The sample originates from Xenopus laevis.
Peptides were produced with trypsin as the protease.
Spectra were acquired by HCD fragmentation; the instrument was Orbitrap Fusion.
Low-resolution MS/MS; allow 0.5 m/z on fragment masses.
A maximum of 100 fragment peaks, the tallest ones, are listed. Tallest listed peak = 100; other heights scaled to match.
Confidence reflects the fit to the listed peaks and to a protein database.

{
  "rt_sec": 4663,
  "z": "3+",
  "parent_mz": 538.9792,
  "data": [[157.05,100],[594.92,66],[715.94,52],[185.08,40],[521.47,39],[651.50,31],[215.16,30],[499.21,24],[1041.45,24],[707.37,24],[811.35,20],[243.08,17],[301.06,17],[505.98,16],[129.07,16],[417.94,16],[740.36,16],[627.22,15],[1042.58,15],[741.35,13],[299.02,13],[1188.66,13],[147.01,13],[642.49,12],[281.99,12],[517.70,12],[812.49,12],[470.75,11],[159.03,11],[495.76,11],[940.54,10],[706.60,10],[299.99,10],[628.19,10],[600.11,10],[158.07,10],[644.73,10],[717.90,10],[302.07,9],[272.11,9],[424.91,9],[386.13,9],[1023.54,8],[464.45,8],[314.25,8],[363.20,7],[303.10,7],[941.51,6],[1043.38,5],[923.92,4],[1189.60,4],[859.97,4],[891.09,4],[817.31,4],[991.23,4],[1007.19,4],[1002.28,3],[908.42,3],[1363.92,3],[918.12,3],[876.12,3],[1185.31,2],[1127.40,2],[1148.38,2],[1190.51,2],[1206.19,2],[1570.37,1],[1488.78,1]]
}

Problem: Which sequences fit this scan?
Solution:
1. AIELFTEAIKLNPR: 99%

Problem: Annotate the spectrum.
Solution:
157.05 a2 or y1-H2O
594.92 y10++
715.94 y12++
185.08 b2
521.47 y9++
651.50 y11++
499.21 y4
1041.45 y9
811.35 y7
740.36 y6
627.22 y5
1042.58 y9 13C
1188.66 y10
642.49 y11-H2O++
812.49 y7 13C
470.75 y8++
940.54 y8
272.11 y2
386.13 y3
1023.54 y9-H2O
941.51 y8 13C
1189.60 y10 13C